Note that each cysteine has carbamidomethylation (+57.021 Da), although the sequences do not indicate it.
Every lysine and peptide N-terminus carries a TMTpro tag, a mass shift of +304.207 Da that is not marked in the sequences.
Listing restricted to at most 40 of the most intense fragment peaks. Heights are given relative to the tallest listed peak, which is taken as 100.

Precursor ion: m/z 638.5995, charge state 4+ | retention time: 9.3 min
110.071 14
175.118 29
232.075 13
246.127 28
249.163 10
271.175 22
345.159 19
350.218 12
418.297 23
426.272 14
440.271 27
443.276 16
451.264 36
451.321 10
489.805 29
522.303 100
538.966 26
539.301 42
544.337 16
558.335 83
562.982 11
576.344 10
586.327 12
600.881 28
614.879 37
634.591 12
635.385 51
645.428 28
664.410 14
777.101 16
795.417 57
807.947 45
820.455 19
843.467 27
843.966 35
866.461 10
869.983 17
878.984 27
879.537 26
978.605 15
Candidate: ILNPHVHLVGDDAACIAYIR
Assignment confidence: 99%
Modified residues: only the fixed ones; Elemental formula: C108[13C]7H184N30[15N]2O31S; Theoretical neutral mass: 2550.3702 Da; Precursor error: -0.5 ppm; Matched intensity: 84%; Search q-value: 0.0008; Taxon: Homo sapiens; Order taken from the database: L2-N3, P4-H5, G10-D12, Y18-I19
Explained peaks:
imm(H)	110.071
y1	175.118
int AC	232.075
y2-17	271.175
int ACI	345.159
int VHL	350.218
b1	418.297
b5^2	440.271
b9^3	443.276
y3	451.264
b6^2	489.805
y4	522.303
b12^3	538.966
b12^3 iso1	539.301
b7^2	558.335
b14^3	586.327
b8^2	614.879
y5	635.385
b3	645.428
b9^2	664.410
y6	795.417
b12^2	807.947
b13^2	843.467
b13^2 iso1	843.966
y7	866.461
b14-18^2	869.983
b14^2	878.984
b5	879.537
b6	978.605

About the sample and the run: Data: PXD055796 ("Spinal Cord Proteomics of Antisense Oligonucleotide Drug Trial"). The sample analysed here came from Homo sapiens. The sample: run type: fraction series; material: spinal cord tissue; extract: high-pH reversed-phase peptide fraction; fraction: 05. Protein digestion was performed with trypsin. The instrument in this experiment was Orbitrap Astral; ions were fragmented by HCD.